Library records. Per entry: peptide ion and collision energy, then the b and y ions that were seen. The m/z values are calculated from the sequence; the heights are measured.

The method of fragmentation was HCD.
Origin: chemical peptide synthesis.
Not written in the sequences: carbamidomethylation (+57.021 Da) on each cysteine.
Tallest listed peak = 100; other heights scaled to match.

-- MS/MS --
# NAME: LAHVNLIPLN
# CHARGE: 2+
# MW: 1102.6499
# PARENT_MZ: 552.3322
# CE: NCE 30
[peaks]
133.061 42 y1,
185.128 3 b2,
246.145 11 y2,
322.187 10 b3,
343.198 100 y3,
381.237 4 b7 2+,
421.256 12 b4,
429.763 4 b8 2+,
456.282 1 y4,
535.299 13 b5,
648.383 72 b6,
761.467 73 b7,
858.520 4 b8,
971.604 8 b9

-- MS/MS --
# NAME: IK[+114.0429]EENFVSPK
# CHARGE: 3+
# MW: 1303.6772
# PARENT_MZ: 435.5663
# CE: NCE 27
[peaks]
147.113 14 y1,
166.102 2 y3 2+,
215.637 3 y4 2+,
244.166 49 y2,
289.171 6 y5 2+,
307.661 2 b4 2+,
331.198 100 y3,
356.229 7 b2,
364.682 6 b5 2+,
430.266 56 y4,
438.217 2 b6 2+,
485.272 7 b3,
577.334 25 y5,
596.304 6 y9 2+,
614.314 14 b4,
691.377 6 y6,
728.357 38 b5,
820.420 2 y7,
875.426 15 b6

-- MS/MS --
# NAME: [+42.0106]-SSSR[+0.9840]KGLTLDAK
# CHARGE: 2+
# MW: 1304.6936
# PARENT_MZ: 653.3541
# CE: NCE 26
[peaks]
147.113 27 y1,
218.150 100 y2,
304.114 15 b3,
333.177 12 y3,
461.199 5 b4,
544.783 3 b10 2+,
545.317 4 y10 2+,
547.309 18 y5,
588.833 19 y11 2+,
717.414 49 y7,
759.400 7 b7,
845.509 52 y8,
1088.558 57 b10

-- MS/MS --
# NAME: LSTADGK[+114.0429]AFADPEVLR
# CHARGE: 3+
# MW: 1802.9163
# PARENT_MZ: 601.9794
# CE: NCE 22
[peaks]
175.119 4 y1,
201.123 31 b2,
288.203 3 y2,
302.171 3 b3,
307.187 52 y5 2+,
364.701 15 y6 2+,
373.208 4 b4,
387.271 4 y3,
394.201 3 b7 2+,
400.219 2 y7 2+,
429.719 7 b8 2+,
473.753 9 y8 2+,
488.235 9 b5,
503.254 6 b9 2+,
509.272 2 y9 2+,
516.314 5 y4,
538.772 6 b10 2+,
596.286 36 b11 2+,
613.367 100 y5,
630.341 4 y10 2+,
658.852 20 y11 2+,
716.365 36 y12 2+,
728.394 43 y6,
751.884 35 y13 2+,
758.868 2 b14 2+,
787.394 9 b7,
799.431 43 y7,
802.407 94 y14 2+,
845.923 64 y15 2+,
858.432 13 b8,
946.499 20 y8,
1005.500 5 b9,
1017.536 14 y9,
1076.537 5 b10,
1191.564 10 b11

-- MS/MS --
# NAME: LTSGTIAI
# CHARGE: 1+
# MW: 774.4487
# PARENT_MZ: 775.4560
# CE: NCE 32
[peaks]
203.139 29 y2,
215.139 89 b2,
302.171 6 b3,
316.223 11 y3,
359.193 54 b4,
460.240 100 b5,
561.324 9 y6,
573.324 43 b6,
644.361 26 b7,
662.372 9 y7

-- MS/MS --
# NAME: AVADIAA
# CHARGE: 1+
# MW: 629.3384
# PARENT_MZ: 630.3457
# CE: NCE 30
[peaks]
161.092 5 y2,
171.113 23 b2,
242.150 11 b3,
274.176 7 y3,
357.177 100 b4,
389.203 6 y4,
460.240 5 y5,
470.261 79 b5,
541.298 36 b6

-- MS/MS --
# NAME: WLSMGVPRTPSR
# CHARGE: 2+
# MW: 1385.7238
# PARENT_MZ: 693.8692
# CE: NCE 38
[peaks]
175.119 100 y1,
300.171 34 b2,
357.206 15 y6 2+,
359.204 17 y3,
387.203 29 b3,
435.251 7 y8 2+,
460.251 9 y4,
544.287 27 y10 2+,
600.830 22 y11 2+,
713.405 20 y6,
1000.536 8 y9,
1087.568 8 y10,
1200.652 7 y11,
1212.619 9 b11

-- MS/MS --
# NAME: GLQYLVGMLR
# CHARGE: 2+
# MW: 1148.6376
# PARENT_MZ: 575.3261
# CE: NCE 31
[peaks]
171.113 12 b2,
175.119 8 y1,
288.203 5 y2,
299.171 25 b3,
419.243 4 y3,
462.235 9 b4,
476.265 53 y4,
546.815 4 y9 2+,
575.333 100 y5,
688.417 38 y6,
851.481 59 y7,
979.539 12 y8

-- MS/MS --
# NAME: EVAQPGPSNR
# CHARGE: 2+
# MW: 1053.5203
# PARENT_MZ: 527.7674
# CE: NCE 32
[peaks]
175.119 2 y1,
229.118 10 b2,
265.638 1 y5 2+,
300.155 3 b3,
314.164 11 y6 2+,
428.214 2 b4,
473.247 4 y4,
530.268 8 y5,
627.321 100 y6,
755.379 5 y7,
826.417 14 y8

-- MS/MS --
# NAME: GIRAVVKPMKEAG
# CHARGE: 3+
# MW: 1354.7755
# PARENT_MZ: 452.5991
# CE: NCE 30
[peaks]
147.076 11 y2,
171.113 2 b2,
249.163 3 b5 2+,
316.657 71 y6 2+,
327.214 4 b3,
380.705 7 y7 2+,
398.251 9 b4,
404.214 19 y4,
411.271 6 b8 2+,
476.792 4 b9 2+,
497.319 39 b5,
535.254 13 y5,
540.839 11 b10 2+,
596.388 100 b6,
605.360 11 b11 2+,
632.307 72 y6,
640.879 2 b12 2+,
724.483 39 b7,
760.402 7 y7

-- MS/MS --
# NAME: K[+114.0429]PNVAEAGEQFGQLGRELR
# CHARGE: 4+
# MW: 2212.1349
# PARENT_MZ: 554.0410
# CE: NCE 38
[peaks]
175.119 58 y1,
288.203 20 y2,
340.198 19 b2,
436.259 10 y7 2+,
454.241 17 b3,
464.770 54 y8 2+,
538.304 78 y9 2+,
553.309 61 b4,
602.333 78 y10 2+,
624.346 37 b5,
666.855 26 y11 2+,
695.365 100 y12 2+,
730.884 44 y13 2+,
753.389 26 b6,
795.405 30 y14 2+,
881.448 10 b8

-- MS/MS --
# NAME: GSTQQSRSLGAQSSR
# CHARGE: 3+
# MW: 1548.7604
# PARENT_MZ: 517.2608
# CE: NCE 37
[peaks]
145.061 6 b2,
175.119 14 y1,
239.124 3 y4 2+,
262.151 6 y2,
349.183 19 y3,
477.242 20 y4,
481.262 9 y9 2+,
524.778 53 y10 2+,
548.279 12 y5,
588.808 100 y11 2+,
601.300 2 b12 2+,
605.300 69 y6,
644.816 26 b13 2+,
652.837 71 y12 2+,
688.332 2 b14 2+,
703.361 38 y13 2+,
718.384 9 y7,
745.359 2 b7,
805.416 18 y8,
832.391 4 b8,
945.475 2 b9,
1002.496 3 b10

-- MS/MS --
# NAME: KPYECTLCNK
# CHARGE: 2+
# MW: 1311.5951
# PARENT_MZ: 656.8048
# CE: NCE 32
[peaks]
147.113 28 y1,
226.155 21 b2,
261.156 32 y2,
390.173 22 b6 2+,
421.186 33 y3,
518.261 16 b4,
534.270 17 y4,
592.757 80 y9 2+,
635.318 22 y5,
779.339 14 b6,
795.349 34 y6,
892.423 35 b7,
924.391 49 y7,
1052.454 21 b8,
1087.455 49 y8,
1184.507 100 y9